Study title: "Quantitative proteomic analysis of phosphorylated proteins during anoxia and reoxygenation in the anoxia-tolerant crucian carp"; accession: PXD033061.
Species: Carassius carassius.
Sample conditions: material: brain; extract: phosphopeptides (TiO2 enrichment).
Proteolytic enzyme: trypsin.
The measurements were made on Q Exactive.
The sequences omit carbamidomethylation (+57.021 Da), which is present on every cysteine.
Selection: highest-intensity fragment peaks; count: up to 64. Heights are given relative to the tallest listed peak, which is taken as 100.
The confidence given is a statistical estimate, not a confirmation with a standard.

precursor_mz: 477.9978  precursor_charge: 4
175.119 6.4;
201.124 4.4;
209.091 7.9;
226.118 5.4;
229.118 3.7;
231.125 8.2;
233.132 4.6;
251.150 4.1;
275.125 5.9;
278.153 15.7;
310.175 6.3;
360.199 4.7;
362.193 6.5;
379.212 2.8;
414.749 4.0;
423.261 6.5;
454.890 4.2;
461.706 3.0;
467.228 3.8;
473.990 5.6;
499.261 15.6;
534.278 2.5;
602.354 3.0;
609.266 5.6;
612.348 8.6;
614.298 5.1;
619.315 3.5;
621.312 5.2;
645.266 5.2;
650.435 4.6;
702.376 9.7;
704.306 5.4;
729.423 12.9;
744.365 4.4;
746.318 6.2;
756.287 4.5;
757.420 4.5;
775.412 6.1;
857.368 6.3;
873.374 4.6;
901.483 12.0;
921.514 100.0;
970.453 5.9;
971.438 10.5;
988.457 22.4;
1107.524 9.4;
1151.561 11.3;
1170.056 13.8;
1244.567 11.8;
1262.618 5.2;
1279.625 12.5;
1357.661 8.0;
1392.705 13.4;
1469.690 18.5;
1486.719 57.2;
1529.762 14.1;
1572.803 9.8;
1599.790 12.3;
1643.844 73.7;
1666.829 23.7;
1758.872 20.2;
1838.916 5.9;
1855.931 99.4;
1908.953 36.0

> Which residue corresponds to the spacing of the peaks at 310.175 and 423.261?
The distance between the peaks is 113.086, which fits the residue mass of leucine or isoleucine (L/I), 113.084.

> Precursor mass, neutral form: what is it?
Result 1907.962 Da; calc: (m/z − 1.00728) × 4.

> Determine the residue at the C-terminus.
K, lysine.

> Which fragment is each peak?
y2 = 310.175; y3 = 423.261; y7 = 921.514; y9 = 1151.561; y10 = 1279.625; y11 = 1392.705; y12 = 1529.762; y13 = 1666.829; b8 = 988.457; b12 = 1486.719; b13 = 1599.790; y10-NH3 = 1262.618; b2-NH3 = 226.118; b3-H2O = 362.193; b4-H2O = 499.261; b8-H2O = 970.453; b8-NH3 = 971.438; b12-NH3 = 1469.690; prec = 1908.953; int DL-CO = 201.124; int DL = 229.118; int HL = 251.150; int HH = 275.125

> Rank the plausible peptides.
{"NKHHLQDDVRQDLYK": "99%"}

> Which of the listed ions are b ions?
b8, b12 and b13.